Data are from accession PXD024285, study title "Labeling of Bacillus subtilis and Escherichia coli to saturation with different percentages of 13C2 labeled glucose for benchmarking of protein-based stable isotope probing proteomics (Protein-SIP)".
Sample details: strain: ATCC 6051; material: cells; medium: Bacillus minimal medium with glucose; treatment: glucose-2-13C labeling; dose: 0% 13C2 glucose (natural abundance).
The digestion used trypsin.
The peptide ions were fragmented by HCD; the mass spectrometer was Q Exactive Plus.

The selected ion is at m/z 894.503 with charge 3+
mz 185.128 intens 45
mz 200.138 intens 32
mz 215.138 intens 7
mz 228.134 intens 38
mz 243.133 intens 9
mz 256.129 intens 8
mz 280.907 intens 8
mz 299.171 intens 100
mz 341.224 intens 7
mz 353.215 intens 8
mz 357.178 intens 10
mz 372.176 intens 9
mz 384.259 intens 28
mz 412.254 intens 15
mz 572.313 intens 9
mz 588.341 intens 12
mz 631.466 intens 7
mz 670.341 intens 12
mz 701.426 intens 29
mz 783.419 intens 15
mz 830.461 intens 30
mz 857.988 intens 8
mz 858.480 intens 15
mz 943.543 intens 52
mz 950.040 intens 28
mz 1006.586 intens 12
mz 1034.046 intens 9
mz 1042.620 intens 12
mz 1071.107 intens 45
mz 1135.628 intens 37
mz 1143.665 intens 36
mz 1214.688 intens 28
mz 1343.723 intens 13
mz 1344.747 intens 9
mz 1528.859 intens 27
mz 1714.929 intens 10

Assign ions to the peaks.
185.128 b2, 200.138 int LN-CO, 215.138 int IE-CO, 228.134 int LN, 243.133 int IE, 299.171 b3, 357.178 int NIE, 372.176 int IEE, 384.259 a4, 412.254 b4, 588.341 y5, 670.341 b6, 701.426 y6, 783.419 b7, 830.461 y7, 857.988 y15^2+, 943.543 y8, 950.040 y17^2+, 1006.586 y18^2+, 1042.620 y9, 1071.107 y19^2+, 1135.628 y20^2+, 1143.665 y10, 1214.688 y11, 1343.723 y12, 1528.859 y13, 1714.929 y15

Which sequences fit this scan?
ALNIEEIIASVK[Carbamidomethyl]EATVLELNDLVK (confidence 90%)

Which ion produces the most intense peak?
m/z 299.171 is identified as b3, representing the first 3 residues (ALN), charge 1+.

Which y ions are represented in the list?
y5, y6, y7, y8, y9, y10, y11, y12, y13, y15, y17, y18, y19 and y20.